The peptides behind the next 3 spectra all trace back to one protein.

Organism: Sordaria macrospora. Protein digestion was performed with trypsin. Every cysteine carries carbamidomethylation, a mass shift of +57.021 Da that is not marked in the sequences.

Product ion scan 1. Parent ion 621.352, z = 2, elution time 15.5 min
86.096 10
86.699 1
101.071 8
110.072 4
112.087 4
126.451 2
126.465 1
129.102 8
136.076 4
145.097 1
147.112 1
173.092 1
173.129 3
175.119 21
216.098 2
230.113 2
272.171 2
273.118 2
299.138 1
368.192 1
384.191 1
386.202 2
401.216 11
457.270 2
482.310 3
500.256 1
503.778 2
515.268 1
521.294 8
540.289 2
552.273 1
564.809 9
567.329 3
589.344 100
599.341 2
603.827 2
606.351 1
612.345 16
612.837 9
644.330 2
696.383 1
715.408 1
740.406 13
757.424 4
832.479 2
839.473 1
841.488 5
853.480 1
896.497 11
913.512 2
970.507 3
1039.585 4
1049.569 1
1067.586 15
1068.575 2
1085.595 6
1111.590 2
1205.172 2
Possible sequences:
#1 LSQGVSIRPER | firm, 99%
Matched peaks: [(175.12, "y1+ +R"), (401.22, "y3+ +PE"), (757.42, "y6+ +SIR"), (913.51, "y8+ +GV"), (457.27, "y8++"), (521.29, "y9++ +Q"), (564.81, "y10++ +S"), (386.20, "b4+"), (841.49, "b8+"), (1067.59, "b10+ +PE"), (384.19, "y3-NH3+"), (540.29, "y4-NH3+"), (740.41, "y6-NH3+"), (839.47, "y7-NH3+"), (896.50, "y8-NH3+"), (1111.59, "y10-NH3+"), (368.19, "b4-H2O+"), (1049.57, "b10-H2O+"), (173.13, "a2+"), (1039.59, "a10+"), (612.35, "precursor-H2O++"), (612.84, "precursor-NH3++"), (216.10, "SQ internal"), (273.12, "SQG internal"), (86.10, "immonium L/I"), (101.07, "immonium Q"), (112.09, "immonium R-NH3")]

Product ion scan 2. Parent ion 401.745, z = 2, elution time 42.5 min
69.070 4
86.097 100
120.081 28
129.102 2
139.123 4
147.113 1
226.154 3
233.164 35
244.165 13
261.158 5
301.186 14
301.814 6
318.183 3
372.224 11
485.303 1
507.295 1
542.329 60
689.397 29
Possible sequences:
#1 IFGLAGPK | firm, 99%
Matched peaks: [(147.11, "y1+ +K"), (244.17, "y2+ +P"), (301.19, "y3+ +G"), (372.22, "y4+ +A"), (485.30, "y5+ +L"), (542.33, "y6+ +G"), (689.40, "y7+ +F"), (261.16, "b2+ +IF"), (318.18, "b3+ +G"), (129.10, "y1-H2O+"), (226.15, "y2-H2O+"), (233.16, "a2+"), (86.10, "immonium L/I"), (120.08, "immonium F")]

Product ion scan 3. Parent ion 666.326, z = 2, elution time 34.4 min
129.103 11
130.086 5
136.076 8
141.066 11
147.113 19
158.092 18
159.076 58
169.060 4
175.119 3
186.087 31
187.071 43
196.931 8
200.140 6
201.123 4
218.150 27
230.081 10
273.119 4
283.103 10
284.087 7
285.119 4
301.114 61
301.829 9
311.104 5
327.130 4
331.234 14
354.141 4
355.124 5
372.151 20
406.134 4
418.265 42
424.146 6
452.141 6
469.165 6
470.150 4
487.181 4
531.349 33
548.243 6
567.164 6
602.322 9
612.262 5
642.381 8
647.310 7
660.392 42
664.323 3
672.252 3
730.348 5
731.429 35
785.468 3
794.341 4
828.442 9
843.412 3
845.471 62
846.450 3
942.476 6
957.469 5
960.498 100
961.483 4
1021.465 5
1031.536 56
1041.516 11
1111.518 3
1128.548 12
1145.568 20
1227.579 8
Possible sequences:
#1 DANADNAELSLAK | firm, 99%
Matched peaks: [(147.11, "y1+ +K"), (218.15, "y2+ +A"), (331.23, "y3+ +L"), (418.27, "y4+ +S"), (531.35, "y5+ +L"), (660.39, "y6+ +E"), (731.43, "y7+ +A"), (845.47, "y8+ +N"), (960.50, "y9+ +D"), (1031.54, "y10+ +A"), (1145.57, "y11+ +N"), (187.07, "b2+ +DA"), (301.11, "b3+ +N"), (372.15, "b4+ +A"), (487.18, "b5+ +D"), (672.25, "b7+ +NA"), (129.10, "y1-H2O+"), (130.09, "y1-NH3+"), (200.14, "y2-H2O+"), (201.12, "y2-NH3+"), (642.38, "y6-H2O+"), (828.44, "y8-NH3+"), (1128.55, "y11-NH3+"), (169.06, "b2-H2O+"), (283.10, "b3-H2O+"), (284.09, "b3-NH3+"), (354.14, "b4-H2O+"), (355.12, "b4-NH3+"), (469.17, "b5-H2O+"), (470.15, "b5-NH3+"), (159.08, "a2+"), (273.12, "a3+"), (158.09, "AN-CO internal"), (186.09, "AN internal")]

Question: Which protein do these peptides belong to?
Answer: AP-2 complex subunit alpha (SMACR_09495, A0A8S8ZK12).

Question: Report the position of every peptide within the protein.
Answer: DANADNAELSLAK (637-649), IFGLAGPK (869-876), LSQGVSIRPER (961-971).

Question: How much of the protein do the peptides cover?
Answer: The peptides include 32 of the 990 residues of the protein (3%).